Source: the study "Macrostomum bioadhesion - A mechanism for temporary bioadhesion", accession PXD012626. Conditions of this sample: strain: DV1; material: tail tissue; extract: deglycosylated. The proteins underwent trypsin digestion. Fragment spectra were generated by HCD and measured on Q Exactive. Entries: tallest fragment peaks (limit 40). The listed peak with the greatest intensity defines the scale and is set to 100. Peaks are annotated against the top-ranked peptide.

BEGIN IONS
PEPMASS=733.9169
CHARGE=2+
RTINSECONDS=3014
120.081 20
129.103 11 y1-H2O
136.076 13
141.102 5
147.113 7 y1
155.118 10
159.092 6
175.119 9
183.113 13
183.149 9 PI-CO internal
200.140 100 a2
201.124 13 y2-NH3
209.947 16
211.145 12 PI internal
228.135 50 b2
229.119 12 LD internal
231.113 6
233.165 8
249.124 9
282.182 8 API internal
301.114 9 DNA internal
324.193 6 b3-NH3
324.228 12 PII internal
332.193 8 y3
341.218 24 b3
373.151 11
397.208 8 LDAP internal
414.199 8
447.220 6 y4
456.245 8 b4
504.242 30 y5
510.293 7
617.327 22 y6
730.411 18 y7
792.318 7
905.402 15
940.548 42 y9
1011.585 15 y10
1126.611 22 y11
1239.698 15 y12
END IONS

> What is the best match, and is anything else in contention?
NLLDAPIIIGDNAK
Reliability: high, 99%